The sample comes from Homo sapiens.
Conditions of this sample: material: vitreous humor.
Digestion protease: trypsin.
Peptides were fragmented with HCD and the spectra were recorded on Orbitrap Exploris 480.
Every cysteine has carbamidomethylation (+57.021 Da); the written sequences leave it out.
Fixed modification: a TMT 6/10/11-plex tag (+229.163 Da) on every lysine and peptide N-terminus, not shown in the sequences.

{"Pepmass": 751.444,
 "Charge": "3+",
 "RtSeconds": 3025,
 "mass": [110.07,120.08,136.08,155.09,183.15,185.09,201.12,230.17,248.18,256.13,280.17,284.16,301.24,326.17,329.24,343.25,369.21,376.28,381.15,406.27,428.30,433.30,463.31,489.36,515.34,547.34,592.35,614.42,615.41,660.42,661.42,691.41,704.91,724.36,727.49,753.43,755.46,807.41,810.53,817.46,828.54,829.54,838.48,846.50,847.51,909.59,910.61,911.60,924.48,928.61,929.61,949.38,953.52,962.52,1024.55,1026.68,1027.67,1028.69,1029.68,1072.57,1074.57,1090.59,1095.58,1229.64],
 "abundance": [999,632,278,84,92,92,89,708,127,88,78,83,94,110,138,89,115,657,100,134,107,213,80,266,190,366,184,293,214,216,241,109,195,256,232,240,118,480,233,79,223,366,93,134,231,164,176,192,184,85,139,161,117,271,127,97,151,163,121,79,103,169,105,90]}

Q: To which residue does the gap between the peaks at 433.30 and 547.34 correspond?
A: Gap: 114.04 | Match: asparagine (N) | Residue mass: 114.04

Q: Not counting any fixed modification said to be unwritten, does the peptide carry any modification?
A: No modifications to list.

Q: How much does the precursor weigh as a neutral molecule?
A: The m/z less the proton mass (1.00728), all multiplied by 3, is 2251.310 Da.

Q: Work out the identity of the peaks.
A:
ion	m/z
y_1+ +K	376.28
y_2+ +G	433.30
y_3+ +N	547.34
y_4+ +L	660.42
y_5+ +W	846.50
b_1+ +V	329.24
b_2+ +V	428.30
b_3+ +S	515.34
b_4+ +V	614.42
b_5+ +L	727.49
b_6+ +T	828.54
b_8+ +VV	1026.68
y_7-NH3+	1072.57
b_6-H2O+	810.53
b_7-H2O+	909.59
a_1+	301.24
HQD internal	381.15
imm H	110.07
tag ion	230.17

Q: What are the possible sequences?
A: VVSVLTVVHQDWLNGK (confident, 99%)

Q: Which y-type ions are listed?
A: y1, y2, y3, y4 and y5.

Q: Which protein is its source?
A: Immunoglobulin heavy constant gamma 2 (IGHG2, P01859), residues 181 to 196.